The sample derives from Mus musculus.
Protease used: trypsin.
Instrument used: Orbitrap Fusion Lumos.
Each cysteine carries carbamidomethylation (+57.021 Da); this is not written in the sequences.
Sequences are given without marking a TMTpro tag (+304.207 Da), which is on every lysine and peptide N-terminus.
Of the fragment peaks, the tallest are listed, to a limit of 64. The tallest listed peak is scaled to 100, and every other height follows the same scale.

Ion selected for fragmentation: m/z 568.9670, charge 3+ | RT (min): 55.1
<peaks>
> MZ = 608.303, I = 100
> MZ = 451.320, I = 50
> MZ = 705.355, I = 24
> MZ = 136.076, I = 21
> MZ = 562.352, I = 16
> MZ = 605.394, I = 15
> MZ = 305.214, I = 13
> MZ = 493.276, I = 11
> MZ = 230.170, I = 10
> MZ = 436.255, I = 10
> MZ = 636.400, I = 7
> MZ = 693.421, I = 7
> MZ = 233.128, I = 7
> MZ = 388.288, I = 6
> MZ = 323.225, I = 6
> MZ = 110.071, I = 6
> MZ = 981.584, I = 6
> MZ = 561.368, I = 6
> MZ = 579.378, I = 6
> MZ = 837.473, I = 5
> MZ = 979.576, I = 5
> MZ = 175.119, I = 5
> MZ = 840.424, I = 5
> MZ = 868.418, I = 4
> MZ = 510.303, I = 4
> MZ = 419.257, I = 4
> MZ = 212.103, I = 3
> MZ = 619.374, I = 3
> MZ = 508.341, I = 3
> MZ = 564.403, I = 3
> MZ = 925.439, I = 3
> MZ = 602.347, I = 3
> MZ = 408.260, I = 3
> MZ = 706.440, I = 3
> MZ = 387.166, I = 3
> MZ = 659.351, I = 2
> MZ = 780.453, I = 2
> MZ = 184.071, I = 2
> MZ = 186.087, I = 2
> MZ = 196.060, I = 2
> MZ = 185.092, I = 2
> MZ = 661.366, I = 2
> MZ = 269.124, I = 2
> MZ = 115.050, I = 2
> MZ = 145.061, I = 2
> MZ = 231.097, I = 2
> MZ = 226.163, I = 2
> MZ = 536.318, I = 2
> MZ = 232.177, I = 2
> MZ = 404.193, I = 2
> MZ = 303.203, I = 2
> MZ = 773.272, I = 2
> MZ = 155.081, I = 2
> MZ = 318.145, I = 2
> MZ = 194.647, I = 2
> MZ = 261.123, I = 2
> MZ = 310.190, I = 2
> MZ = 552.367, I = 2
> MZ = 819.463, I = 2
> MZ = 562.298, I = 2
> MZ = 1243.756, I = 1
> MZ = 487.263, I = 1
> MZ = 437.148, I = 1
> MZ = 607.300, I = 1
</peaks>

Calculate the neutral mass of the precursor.
1703.879 Da, i.e. (m/z − 1.00728) × 3.

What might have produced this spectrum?
MGDPYGSGGQK
Certainty: almost certain

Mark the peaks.
451.320 = y1 +K, 226.163 = y1++, 579.378 = y2 +Q, 636.400 = y3 +G, 693.421 = y4 +G, 780.453 = y5 +S, 837.473 = y6 +G, 436.255 = b1 +M, 493.276 = b2 +G, 608.303 = b3 +D, 705.355 = b4 +P, 868.418 = b5 +Y, 925.439 = b6 +G, 561.368 = y2-H2O, 562.352 = y2-NH3, 619.374 = y3-NH3, 310.190 = y3-NH3++, 819.463 = y6-H2O, 408.260 = a1, 840.424 = a5, 115.050 = int(GG), 145.061 = int(GS), 186.087 = int(GQ), 233.128 = int(PY-CO), 261.123 = int(PY), 318.145 = int(PYG), 136.076 = immonium Y, 305.214 = cleaved tag

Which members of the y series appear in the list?
y1, y2, y3, y4, y5 and y6.

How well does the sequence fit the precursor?
Error in ppm: -0.4 (calculated m/z 568.9672).

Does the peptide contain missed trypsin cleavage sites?
No, none.

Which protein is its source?
Splicing factor, proline- and glutamine-rich (Sfpq, Q8VIJ6), residues 612 to 622.